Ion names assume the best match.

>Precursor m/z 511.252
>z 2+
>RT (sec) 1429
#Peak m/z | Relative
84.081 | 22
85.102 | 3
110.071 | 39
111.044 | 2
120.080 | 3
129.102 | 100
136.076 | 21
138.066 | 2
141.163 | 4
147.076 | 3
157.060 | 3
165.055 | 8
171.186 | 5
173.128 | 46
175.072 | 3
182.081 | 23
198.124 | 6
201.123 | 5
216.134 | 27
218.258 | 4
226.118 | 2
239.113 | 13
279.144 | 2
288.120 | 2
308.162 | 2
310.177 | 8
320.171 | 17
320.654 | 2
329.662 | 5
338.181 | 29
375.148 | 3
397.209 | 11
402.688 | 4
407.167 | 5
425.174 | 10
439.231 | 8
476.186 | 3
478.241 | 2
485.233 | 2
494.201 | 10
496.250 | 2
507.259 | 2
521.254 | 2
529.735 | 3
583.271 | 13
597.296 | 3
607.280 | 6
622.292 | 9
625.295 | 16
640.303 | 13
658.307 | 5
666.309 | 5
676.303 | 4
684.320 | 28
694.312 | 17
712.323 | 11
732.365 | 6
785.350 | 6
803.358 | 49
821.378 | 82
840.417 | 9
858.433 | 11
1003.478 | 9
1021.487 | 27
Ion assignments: 182.081: y1, 310.177: y2, 397.209: y3, 583.271: y5, 684.320: y6, 821.378: y7, 201.123: b2, 338.181: b3, 439.231: b4, 496.250: b5, 625.295: b6, 712.323: b7, 840.417: b8, 666.309: y6-H2O, 803.358: y7-H2O, 320.171: b3-H2O, 478.241: b5-H2O, 607.280: b6-H2O, 694.312: b7-H2O, 173.128: a2, 597.296: a6, 1021.487: p, 198.124: int(SK-H2O), 216.134: int(SK), 239.113: int(HT), 288.120: int(TGE), 375.148: int(TGES), 425.174: int(HTGE), 84.081: immonium K-NH3, 110.071: immonium H, 136.076: immonium Y
First choice: SIHTGESKY - confident
PTMs: none; Molecular formula: C44H68N12O16; Theoretical neutral mass: 1020.4876 Da; Intensity explained: 69%; Protein's organism: Homo sapiens; Neutral mass: 1020.489 Da; Order not shown by the fragments: S1-I2

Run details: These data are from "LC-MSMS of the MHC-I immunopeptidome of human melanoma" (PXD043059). The sample analysed here came from Homo sapiens. The sample: extract: MHC class I immunoprecipitated peptides. Was there a digestion step? No, the peptides were measured without protease treatment. The experiment used orbitrap as its mass spectrometer.